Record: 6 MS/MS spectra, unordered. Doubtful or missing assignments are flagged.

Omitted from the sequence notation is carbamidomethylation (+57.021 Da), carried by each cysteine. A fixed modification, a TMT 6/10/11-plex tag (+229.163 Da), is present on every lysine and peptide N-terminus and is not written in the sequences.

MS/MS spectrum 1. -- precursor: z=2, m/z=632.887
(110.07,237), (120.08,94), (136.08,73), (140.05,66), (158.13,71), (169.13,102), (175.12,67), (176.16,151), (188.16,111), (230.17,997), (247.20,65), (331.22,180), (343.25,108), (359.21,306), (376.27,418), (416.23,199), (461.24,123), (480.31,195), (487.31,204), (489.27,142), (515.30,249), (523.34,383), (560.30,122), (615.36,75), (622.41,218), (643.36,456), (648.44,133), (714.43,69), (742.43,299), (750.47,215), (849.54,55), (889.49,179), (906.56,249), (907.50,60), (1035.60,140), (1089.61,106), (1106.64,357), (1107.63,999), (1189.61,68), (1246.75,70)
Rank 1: no peptide assigned

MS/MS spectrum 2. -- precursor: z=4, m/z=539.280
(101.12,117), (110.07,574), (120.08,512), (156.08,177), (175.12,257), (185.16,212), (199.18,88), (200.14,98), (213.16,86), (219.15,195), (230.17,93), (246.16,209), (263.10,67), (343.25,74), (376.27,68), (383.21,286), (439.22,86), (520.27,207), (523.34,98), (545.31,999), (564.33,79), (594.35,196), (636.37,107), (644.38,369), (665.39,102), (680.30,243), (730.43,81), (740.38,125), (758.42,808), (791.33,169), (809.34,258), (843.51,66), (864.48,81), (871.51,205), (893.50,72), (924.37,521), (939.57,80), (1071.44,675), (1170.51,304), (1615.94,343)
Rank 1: LSDVNLIVFDECHHAR
Assignment confidence: high
Bonds covered: 14 of 15
Peak assignments: 175.12 is y1 +R; 246.16 is y2 +A; 383.21 is y3 +H; 520.27 is y4 +H; 680.30 is y5 +C; 809.34 is y6 +E; 924.37 is y7 +D; 1071.44 is y8 +F; 1170.51 is y9 +V; 343.25 is b1 +L; 545.31 is b3 +SD; 644.38 is b4 +V; 758.42 is b5 +N; 871.51 is b6 +L; 791.33 is y6-18; 730.43 is a5; 843.51 is a6; 185.16 is internal IV-28; 213.16 is internal IV; 263.10 is internal FD; 110.07 is immonium H; 120.08 is immonium F; 230.17 is whole tag

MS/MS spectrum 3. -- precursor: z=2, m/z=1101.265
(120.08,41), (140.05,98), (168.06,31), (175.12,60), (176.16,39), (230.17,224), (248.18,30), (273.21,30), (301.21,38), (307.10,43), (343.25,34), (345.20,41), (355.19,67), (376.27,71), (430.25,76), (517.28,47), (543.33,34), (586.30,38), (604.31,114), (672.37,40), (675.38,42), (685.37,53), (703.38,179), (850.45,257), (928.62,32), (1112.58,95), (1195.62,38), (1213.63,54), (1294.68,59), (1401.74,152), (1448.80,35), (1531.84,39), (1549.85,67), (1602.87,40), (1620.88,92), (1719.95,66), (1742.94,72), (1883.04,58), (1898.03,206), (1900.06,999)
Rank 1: unknown

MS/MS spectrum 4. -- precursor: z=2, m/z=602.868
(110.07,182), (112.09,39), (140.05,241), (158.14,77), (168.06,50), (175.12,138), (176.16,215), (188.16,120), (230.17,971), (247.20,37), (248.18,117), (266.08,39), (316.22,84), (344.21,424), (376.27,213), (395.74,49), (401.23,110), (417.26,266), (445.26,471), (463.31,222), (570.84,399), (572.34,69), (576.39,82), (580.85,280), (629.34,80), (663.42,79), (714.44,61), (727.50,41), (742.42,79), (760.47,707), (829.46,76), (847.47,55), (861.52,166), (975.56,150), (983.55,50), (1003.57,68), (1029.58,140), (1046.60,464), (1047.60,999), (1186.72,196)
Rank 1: NTPSLSK
Assignment confidence: fairly high
Bonds covered: 6 of 6
Peak assignments: 376.27 is y1 +K; 463.31 is y2 +S; 576.39 is y3 +L; 663.42 is y4 +S; 760.47 is y5 +P; 861.52 is y6 +T; 344.21 is b1 +N; 445.26 is b2 +T; 629.34 is b4 +PS; 742.42 is b5 +L; 829.46 is b6 +S; 316.22 is a1; 417.26 is a2; 714.44 is a5; 230.17 is whole tag

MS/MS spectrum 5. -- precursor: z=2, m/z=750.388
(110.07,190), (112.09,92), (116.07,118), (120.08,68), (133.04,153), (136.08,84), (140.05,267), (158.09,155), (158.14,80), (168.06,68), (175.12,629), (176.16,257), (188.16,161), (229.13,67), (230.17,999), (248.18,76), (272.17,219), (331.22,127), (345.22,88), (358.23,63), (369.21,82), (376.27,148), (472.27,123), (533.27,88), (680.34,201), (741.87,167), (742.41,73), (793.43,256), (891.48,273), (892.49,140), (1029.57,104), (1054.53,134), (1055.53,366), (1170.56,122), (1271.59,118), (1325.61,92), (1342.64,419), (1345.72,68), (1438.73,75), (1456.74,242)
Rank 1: TDSFLVCTTAR
Assignment confidence: fairly high
Bonds covered: 7 of 10
Species: Nematostella vectensis
Peak assignments: 175.12 is y1 +R; 1054.53 is y9; 331.22 is b1 +T; 533.27 is b3 +DS; 680.34 is b4 +F; 793.43 is b5 +L; 892.49 is b6 +V; 158.09 is y1-17; 229.13 is y2-17; 741.87 is p-17^2; 112.09 is immonium R-17; 120.08 is immonium F; 133.04 is immonium C(cam); 230.17 is whole tag

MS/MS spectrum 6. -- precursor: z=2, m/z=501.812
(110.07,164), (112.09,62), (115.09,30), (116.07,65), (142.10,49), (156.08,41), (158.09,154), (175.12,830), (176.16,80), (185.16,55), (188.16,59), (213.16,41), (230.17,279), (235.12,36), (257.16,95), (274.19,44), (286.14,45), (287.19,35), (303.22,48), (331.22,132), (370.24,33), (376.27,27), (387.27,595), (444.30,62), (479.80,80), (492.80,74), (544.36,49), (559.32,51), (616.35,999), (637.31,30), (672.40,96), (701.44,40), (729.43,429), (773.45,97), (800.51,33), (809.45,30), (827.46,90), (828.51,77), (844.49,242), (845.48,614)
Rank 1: TLGDLVR
Assignment confidence: medium
Peak assignments: 175.12 is y1 +R; 274.19 is y2 +V; 387.27 is y3 +L; 559.32 is y5 +GD; 672.40 is y6 +L; 331.22 is b1 +T; 444.30 is b2 +L; 616.35 is b4 +GD; 729.43 is b5 +L; 158.09 is y1-17; 257.16 is y2-17; 370.24 is y3-17; 303.22 is a1; 701.44 is a5; 492.80 is p-18^2; 185.16 is internal LV-28; 213.16 is internal LV; 286.14 is internal LGD; 112.09 is immonium R-17; 230.17 is whole tag

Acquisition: Sample source (organism): Nematostella vectensis. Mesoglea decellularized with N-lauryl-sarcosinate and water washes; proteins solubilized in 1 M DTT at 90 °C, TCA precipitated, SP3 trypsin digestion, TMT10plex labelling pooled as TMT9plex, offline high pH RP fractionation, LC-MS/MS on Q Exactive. For digestion, trypsin was used. Spectra were acquired on Q Exactive.